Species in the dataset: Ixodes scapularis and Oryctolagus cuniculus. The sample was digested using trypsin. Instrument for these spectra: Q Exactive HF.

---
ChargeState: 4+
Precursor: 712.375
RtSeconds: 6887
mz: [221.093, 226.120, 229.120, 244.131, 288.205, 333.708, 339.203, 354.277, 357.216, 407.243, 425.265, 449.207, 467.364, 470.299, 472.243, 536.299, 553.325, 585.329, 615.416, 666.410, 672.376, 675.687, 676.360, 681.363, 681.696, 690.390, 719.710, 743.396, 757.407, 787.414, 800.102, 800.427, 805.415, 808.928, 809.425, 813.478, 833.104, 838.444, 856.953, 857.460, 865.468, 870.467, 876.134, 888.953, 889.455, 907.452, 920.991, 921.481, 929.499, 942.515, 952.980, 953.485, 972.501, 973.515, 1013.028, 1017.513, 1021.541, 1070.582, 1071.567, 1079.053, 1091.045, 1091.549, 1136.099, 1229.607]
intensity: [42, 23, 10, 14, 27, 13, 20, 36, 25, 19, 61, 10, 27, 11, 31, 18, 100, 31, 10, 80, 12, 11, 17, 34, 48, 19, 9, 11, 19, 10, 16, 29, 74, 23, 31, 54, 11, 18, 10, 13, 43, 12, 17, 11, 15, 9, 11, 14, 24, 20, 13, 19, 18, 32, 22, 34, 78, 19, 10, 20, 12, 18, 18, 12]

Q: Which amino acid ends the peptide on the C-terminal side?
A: Arginine, i.e. R.

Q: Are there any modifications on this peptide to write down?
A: None.

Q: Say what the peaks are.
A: 288.205 is y2+; 425.265 is y3+; 553.325 is y4+; 666.410 is y5+; 333.708 is y5++; 813.478 is y6+; 407.243 is y6++; 942.515 is y7+; 1070.582 is y8+; 808.928 is y12++; 865.468 is y13++; 929.499 is y14++; 1021.541 is y16++; 681.363 is y16+++; 1079.053 is y17++; 719.710 is y17+++; 757.407 is y18+++; 800.102 is y19+++; 838.444 is y20+++; 876.134 is y21+++; 221.093 is b2+; 449.207 is b4+; 690.390 is b6+; 805.415 is b7+; 888.953 is b15++; 952.980 is b16++; 1017.513 is b17++; 1091.045 is b18++; 536.299 is y4-NH3+; 743.396 is y11-NH3++; 856.953 is y13-NH3++; 920.991 is y14-NH3++; 1013.028 is y16-NH3++; 672.376 is b6-H2O+; 787.414 is b7-H2O+; 229.120 is int(LD); 244.131 is int(DK); 357.216 is int(LDK); 470.299 is int(LDKL); 472.243 is int(DKLD); 681.696 is y16+++ isotope; 809.425 is y12++ isotope; 857.460 is y13-NH3++ isotope; 889.455 is b15++ isotope; 953.485 is b16++ isotope; 1091.549 is b18++ isotope

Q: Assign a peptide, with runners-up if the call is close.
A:
1) GYLDKLDPSQINRFEQEFLQHIR (prob. 99%)